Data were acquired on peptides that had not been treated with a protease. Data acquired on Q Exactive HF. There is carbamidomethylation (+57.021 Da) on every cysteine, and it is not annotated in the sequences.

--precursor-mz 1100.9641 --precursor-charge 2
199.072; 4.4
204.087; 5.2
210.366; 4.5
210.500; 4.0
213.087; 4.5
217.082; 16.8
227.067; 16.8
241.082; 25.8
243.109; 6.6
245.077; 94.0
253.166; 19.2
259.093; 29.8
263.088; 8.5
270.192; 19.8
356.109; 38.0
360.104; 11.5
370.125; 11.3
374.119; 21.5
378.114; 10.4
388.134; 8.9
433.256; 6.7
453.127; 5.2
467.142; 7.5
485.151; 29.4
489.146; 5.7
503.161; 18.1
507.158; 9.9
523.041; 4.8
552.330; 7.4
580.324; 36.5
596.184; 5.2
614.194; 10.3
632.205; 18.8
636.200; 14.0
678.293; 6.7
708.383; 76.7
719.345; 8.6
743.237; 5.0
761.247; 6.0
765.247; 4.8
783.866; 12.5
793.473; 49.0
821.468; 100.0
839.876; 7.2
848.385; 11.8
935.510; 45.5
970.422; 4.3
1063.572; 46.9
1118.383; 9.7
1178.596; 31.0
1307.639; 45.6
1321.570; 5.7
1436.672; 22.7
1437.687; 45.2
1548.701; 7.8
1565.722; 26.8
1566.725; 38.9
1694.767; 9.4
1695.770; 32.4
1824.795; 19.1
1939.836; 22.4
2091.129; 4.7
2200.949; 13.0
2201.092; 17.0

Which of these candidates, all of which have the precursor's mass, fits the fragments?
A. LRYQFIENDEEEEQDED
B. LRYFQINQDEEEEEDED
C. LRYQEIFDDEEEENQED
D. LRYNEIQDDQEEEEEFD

B, sequence LRYFQINQDEEEEEDED. Series b and y, matched ions: 12 for A, 17 for B, 3 for C and 2 for D.

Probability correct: 99%
Peaks accounted for:
263.088 y2
378.114 y3
507.158 y4
636.200 y5
765.247 y6
270.192 b2
433.256 b3
580.324 b4
708.383 b5
821.468 b6
935.510 b7
1063.572 b8
1178.596 b9
1307.639 b10
1436.672 b11
1565.722 b12
1694.767 b13
245.077 y2-H2O
360.104 y3-H2O
489.146 y4-H2O
253.166 b2-NH3
1548.701 b12-NH3
552.330 a4
793.473 a6
241.082 int(EE-H2O)
243.109 int(NQ)
259.093 int(EE)
356.109 int(DEE-H2O)
370.125 int(EEE-H2O)
374.119 int(DEE)
388.134 int(EEE)
503.161 int(DEEE)
1566.725 b12 isotope